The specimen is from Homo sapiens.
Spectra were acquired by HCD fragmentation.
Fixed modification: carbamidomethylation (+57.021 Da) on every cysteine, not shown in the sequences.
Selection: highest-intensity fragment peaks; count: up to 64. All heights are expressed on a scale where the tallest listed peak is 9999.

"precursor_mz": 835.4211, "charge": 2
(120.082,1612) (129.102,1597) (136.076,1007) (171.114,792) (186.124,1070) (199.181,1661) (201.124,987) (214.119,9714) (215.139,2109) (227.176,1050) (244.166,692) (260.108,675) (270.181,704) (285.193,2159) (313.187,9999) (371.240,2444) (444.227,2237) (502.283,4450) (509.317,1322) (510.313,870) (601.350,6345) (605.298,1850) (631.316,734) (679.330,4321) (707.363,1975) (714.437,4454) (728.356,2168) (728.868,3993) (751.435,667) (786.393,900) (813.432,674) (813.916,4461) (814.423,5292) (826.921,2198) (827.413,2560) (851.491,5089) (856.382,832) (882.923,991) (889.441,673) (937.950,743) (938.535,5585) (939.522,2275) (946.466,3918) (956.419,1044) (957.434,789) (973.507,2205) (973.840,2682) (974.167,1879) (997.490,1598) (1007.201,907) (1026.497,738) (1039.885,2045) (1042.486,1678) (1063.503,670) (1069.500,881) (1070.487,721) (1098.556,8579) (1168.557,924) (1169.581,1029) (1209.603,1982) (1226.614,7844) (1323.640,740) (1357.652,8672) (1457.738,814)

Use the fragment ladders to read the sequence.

For the precursor at m/z 835.4211 in charge state 2+, the neutral mass is 1668.828 Da.

The y ladder begins at 19.018 (water plus a proton) and is read from the C-terminus:
y2 215.139: +196.121 = a gap that fits P + V (order open)
y3 371.240: +156.101 = R
y4 502.283: +131.043 = M
y5 601.350: +99.067 = V
y6 714.437: +113.087 = L/I
y7 851.491: +137.054 = H
y8 938.535: +87.044 = S
y9 1098.556: +160.021 = C(+57.02)
y10 1226.614: +128.058 = Q
y11 1357.652: +131.038 = M
Last y ion to MH+: 312.18 = a mass that would fit R + R

Starting from a proton (1.007), the b series reads from the N-terminus:
b2 214.119: +213.112 = a gap that fits G + R, or N + V (order open)
b3 313.187: +99.068 = V
b4 444.227: +131.040 = M
b? 956.419: +512.192 = residues not identified by this step
b? 1069.500: +113.081 = L/I
b? 1168.557: +99.057 = V

Result: {213.112}VMQCSHLVMR{196.121}, incomplete where a mass is shown. L stands for leucine or isoleucine, which have the same mass.

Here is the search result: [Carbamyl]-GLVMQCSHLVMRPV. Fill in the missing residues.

213.112 = [Carbamyl]-GL (calculated 213.111)
196.121 = PV (calculated 196.121)
Calculated mass 1668.826 Da; observed 1668.828 Da.

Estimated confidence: 99%
Labelled peaks:
a2 186.124
b2 214.119
y2 215.139
int MQ 260.108
a3 285.193
b3 313.187
y3 371.240
b4 444.227
y4 502.283
y5 601.350
y10-NH3^2+ 605.298
y11^2+ 679.330
y6 714.437
b12^2+ 728.356
y12^2+ 728.868
y7 851.491
y8 938.535
b8 956.419
b9 1069.500
y9 1098.556
b10 1168.557
y10-NH3 1209.603
y10 1226.614
y11 1357.652